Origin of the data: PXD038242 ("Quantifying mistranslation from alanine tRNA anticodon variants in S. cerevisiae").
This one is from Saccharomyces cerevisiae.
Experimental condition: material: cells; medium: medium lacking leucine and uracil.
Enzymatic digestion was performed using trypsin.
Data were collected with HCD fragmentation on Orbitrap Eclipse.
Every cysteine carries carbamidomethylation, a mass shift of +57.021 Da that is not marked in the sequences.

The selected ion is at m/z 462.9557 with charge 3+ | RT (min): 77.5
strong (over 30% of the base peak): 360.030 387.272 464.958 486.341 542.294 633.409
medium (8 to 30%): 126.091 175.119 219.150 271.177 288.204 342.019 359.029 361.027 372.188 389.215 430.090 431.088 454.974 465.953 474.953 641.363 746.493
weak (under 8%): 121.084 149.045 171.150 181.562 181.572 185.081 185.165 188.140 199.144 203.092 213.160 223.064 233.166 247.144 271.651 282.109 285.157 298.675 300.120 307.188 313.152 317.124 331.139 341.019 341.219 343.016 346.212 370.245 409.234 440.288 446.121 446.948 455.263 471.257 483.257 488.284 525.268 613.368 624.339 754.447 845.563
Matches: {"SNK[Acetyl]K[Acetyl]VIFVVLR": "favoured", "[Acetyl]-SNKK[Acetyl]VIFVVLR": "outside chance"}
Protein: Asparagine--tRNA ligase, cytoplasmic (DED81, P38707); Measured neutral mass: 1385.845 Da
Annotation (top candidate): 126.091 (imm. K(ac)-NH3), 171.150 (VV-CO internal), 175.119 (y1+), 185.165 (VI-CO internal), 199.144 (VV internal), 213.160 (VI internal), 219.150 (FV-CO internal), 247.144 (FV internal), 271.177 (y2-NH3+), 271.651 (b4++), 285.157 (NK[Acetyl] internal), 288.204 (y2+), 341.219 (K[Acetyl]K[Acetyl] internal), 346.212 (FVV internal), 370.245 (y3-NH3+), 372.188 (b3+), 387.272 (y3+), 440.288 (K[Acetyl]K[Acetyl]V internal), 455.263 (NK[Acetyl]K[Acetyl] internal), 486.341 (y4+), 525.268 (b4-NH3+), 542.294 (b4+), 613.368 (a5+), 624.339 (b5-NH3+), 633.409 (y5+), 641.363 (b5+), 746.493 (y6+), 754.447 (b6+), 845.563 (y7+)